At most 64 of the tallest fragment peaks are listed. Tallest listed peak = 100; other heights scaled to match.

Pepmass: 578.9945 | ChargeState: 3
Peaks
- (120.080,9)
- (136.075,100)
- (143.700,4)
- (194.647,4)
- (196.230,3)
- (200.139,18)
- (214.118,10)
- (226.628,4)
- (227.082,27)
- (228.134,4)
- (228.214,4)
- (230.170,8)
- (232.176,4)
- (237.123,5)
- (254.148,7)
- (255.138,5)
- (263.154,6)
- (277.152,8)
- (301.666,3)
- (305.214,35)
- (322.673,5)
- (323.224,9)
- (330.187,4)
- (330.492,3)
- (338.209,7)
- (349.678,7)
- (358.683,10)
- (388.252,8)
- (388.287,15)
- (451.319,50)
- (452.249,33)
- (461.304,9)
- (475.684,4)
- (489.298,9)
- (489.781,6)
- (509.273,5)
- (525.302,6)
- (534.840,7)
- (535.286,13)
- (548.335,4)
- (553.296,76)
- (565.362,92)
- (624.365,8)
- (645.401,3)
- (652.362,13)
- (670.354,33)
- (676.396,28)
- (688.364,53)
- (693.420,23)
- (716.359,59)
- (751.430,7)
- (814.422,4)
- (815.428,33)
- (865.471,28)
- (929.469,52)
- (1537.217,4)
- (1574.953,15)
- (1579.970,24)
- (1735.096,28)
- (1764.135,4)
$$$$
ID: [+304.2071]-M[+15.9949]TYVNLQNK[+304.2071]
Match probability: 99%
Mods: a TMTpro tag on the N-terminus, oxidation on M1 and a TMTpro tag on K9
Elemental formula: C64[13C]14H129N15[15N]4O22S
Precursor error: -0.8 ppm
Matched intensity: 70%
Backbone bonds with an ion: 8 of 8
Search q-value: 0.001
Stretches of unproven order: none
Ions assigned:
  136.075 imm Y
  200.139 NL-CO internal
  214.118 VN internal
  228.134 NL internal
  305.214 cleaved tag
  451.319 y1+
  452.249 b1+
  489.298 b2-CH4SO+
  525.302 a2+
  535.286 b2-H2O+
  548.335 y2-NH3+
  553.296 b2+
  565.362 y2+
  652.362 b3-CH4SO+
  676.396 y3-NH3+
  688.364 a3+
  693.420 y3+
  716.359 b3+
  751.430 b4-CH4SO+
  815.428 b4+
  865.471 b5-CH4SO+
  929.469 b5+

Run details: The peptides come from proteins digested with trypsin. Recorded on Orbitrap Exploris 480. Charge deconvolution was applied to those fragments whose charge was readable.